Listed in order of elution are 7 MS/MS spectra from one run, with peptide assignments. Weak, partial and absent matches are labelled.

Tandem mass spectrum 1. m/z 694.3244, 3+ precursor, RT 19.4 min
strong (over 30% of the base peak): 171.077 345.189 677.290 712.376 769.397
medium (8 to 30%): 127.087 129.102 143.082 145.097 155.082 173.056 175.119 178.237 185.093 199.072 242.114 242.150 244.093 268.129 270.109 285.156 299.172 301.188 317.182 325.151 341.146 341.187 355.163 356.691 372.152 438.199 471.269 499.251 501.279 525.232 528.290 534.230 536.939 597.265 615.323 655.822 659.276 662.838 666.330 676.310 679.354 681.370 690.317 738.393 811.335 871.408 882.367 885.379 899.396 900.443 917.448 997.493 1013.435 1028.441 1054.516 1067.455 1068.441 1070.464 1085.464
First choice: [+57.0215]-QGDRGEAGAQGPMGPSGPAGAR (less likely) / QGDRGE[+57.0215]AGAQGPMGPSGPAGAR (less likely) / QGD[+57.0215]RGEAGAQGPMGPSGPAGAR (less likely)
Localization is not certain.
Marked peaks, taking the likeliest candidate: 175.119: y1, 242.114: internal-GPS, 356.691: y8++, 471.269: y5, 499.251: y11++, 528.290: y6, 534.230: b11-NH3++, 615.323: y7, 655.822: y15++, 712.376: y8, 769.397: y9, 811.335: b8-NH3, 871.408: a9, 882.367: b9-NH3, 899.396: b9, 900.443: y10, 997.493: y11, 1054.516: y12, 1067.455: b11-NH3

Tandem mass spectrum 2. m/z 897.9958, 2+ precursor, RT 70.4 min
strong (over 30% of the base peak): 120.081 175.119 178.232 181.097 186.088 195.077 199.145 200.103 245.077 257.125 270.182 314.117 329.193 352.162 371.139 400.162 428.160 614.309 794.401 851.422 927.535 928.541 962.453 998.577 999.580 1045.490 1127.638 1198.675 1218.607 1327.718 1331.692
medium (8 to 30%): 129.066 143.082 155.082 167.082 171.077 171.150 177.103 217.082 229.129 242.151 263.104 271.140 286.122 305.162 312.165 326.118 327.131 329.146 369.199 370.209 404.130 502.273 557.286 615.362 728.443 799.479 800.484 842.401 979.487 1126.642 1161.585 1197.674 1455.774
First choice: VVAAQEAQAQAILQQAR (almost certain)
Marked peaks: 171.150: a2, 175.119: y1, 199.145: b2, 229.129: y2-NH3, 270.182: b3, 502.273: y4, 615.362: y5, 728.443: y6, 799.479: y7, 851.422: b9-NH3, 927.535: y8, 928.541: y8 13C, 979.487: b10-NH3, 998.577: y9, 1126.642: y10, 1197.674: y11

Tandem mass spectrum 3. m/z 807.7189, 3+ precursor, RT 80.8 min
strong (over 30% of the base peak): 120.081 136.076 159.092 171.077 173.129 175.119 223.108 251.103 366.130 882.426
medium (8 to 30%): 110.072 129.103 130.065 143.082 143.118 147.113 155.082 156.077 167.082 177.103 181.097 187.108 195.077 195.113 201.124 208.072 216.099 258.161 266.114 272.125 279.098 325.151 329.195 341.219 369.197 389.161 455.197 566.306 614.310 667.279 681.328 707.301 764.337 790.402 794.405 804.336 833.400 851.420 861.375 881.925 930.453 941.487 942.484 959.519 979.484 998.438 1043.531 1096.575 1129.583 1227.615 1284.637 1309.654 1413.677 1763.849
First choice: SYDVPPPPMEPDHPFYSNISK[+4.0251] (highly likely)
Marked peaks: 110.072: immonium H, 120.081: immonium F, 136.076: immonium Y, 223.108: a2, 251.103: b2, 366.130: b3, 455.197: internal-PPME, 667.279: internal-PPMEPD, 833.400: y14++, 881.925: y15++, 882.426: y15++ 13C, 930.453: y16++, 942.484: y8-NH3, 959.519: y8, 1096.575: y9

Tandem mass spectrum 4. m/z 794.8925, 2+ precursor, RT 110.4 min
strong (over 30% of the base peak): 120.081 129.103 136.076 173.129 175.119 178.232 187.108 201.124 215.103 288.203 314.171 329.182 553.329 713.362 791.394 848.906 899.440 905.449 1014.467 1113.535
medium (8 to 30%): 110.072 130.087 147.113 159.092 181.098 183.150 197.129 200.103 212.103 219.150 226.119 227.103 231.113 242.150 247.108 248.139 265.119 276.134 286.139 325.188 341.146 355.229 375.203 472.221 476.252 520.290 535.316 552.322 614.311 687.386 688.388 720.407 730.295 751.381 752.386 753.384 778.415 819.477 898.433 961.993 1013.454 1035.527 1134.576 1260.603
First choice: SIQFVDWC[+57.0215]PTGFK[+4.0251] (almost certain)
Marked peaks: 120.081: immonium F, 159.092: immonium W, 173.129: a2, 201.124: b2, 329.182: b3, 355.229: y3, 375.203: internal-QFV, 476.252: b4, 535.316: y5-H2O, 553.329: y5, 713.362: y6, 751.381: y12++, 899.440: y7, 1014.467: y8, 1113.535: y9, 1260.603: y10

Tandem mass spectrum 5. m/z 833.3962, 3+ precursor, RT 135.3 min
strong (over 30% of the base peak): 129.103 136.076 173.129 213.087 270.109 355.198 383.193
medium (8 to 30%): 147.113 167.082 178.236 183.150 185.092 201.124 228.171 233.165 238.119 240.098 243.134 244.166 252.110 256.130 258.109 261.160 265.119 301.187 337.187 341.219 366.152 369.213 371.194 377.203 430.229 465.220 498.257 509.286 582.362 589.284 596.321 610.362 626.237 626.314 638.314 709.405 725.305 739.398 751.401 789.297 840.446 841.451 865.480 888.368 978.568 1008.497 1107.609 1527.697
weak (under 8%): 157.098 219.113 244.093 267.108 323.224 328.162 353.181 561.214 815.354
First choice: AEGSDVANAVLDGADC[+57.0215]IMLSGETAK[+4.0251] (highly likely)
Marked peaks: 240.098: b3-H2O, 258.109: b3, 323.224: y3, 509.286: y5, 596.321: y6, 709.405: y7, 815.354: b9, 840.446: y8, 841.451: y8 13C

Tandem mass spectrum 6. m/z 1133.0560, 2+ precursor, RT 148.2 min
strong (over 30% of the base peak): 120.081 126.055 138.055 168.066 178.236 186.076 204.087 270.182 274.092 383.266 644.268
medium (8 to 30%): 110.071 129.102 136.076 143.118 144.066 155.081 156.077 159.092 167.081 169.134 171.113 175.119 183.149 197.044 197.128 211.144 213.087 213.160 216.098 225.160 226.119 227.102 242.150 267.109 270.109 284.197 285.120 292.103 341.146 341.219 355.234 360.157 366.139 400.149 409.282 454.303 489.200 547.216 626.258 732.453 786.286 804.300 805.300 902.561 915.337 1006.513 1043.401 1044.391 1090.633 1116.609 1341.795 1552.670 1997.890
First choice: GLVLIAFSQYLQQC[+57.0215]PFDEH (almost certain)
Marked peaks: 110.071: immonium H, 120.081: immonium F, 136.076: immonium Y, 143.118: a2, 156.077: y1, 171.113: b2, 267.109: y2-H2O, 270.182: b3, 285.120: y2, 360.157: internal-PFD, 383.266: b4, 400.149: y3, 489.200: internal-PFDE, 547.216: y4, 626.258: y5-H2O, 644.268: y5, 786.286: y6-H2O, 804.300: y6, 915.337: y7-NH3

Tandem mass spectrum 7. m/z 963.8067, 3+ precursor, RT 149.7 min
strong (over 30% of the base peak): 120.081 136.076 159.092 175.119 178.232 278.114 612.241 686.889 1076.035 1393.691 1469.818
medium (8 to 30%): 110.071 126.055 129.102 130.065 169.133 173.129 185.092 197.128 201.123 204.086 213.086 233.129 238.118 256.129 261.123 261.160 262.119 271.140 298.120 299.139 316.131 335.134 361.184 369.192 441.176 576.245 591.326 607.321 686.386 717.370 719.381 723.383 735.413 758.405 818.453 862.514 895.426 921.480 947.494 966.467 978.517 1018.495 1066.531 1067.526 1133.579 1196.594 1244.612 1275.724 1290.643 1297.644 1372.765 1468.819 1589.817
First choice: [+43.0058]-AYYNGISLFNNPVPYWEVQPATFR (about even)
Marked peaks: 120.081: immonium F, 136.076: immonium Y, 159.092: immonium W, 169.133: internal-PV-CO, 173.129: internal-IS-CO, 175.119: y1, 197.128: internal-PV, 201.123: internal-IS, 233.129: internal-PY-CO, 261.123: internal-PY, 261.160: internal-LF, 262.119: internal-FN, 278.114: b2, 298.120: internal-WE-H2O, 316.131: internal-WE, 335.134: internal-YNG, 441.176: b3, 576.245: internal-PYWE, 591.326: y5, 612.241: b5, 719.381: y6, 818.453: y7, 947.494: y8, 1133.579: y9, 1297.644: y22-H2O++, 1393.691: y11, 1589.817: y13

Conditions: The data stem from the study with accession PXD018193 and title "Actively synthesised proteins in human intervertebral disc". The origin of the sample is Homo sapiens. Sample conditions: material: nucleus pulposus; clinical group: adolescent idiopathic scoliosis (young, non-degenerated); treatment: ex vivo explant culture with heavy arginine and lysine in hypoxia (1% oxygen); time: 7 days; medium: arginine- and lysine-free alpha-MEM with 10% dialysed FBS, Arg6 and Lys4. Proteins were digested with trypsin. The spectra come from Orbitrap Fusion Lumos, and fragmentation was by HCD.